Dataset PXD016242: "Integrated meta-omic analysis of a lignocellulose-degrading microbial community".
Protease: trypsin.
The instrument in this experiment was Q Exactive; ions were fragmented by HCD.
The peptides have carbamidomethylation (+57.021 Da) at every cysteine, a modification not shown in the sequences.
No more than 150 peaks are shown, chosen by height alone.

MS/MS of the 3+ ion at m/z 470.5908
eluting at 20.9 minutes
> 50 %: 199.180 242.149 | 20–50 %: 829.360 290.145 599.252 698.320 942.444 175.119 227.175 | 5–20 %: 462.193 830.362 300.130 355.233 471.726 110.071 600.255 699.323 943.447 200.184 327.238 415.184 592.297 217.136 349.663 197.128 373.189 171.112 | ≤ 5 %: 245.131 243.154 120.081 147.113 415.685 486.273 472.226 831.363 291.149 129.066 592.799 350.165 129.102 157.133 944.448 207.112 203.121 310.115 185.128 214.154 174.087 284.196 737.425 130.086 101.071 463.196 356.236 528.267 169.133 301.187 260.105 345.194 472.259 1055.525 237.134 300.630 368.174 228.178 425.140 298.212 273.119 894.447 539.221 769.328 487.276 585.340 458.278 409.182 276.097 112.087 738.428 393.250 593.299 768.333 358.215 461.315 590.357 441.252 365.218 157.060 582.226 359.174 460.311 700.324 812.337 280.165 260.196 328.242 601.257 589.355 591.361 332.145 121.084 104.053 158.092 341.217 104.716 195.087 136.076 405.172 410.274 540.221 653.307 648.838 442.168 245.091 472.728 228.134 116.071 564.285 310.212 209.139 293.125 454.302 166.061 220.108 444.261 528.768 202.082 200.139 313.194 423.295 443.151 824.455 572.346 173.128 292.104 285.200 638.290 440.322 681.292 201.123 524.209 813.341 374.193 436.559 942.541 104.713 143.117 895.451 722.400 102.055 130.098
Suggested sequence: no confident match
Measured neutral mass: 1408.751 Da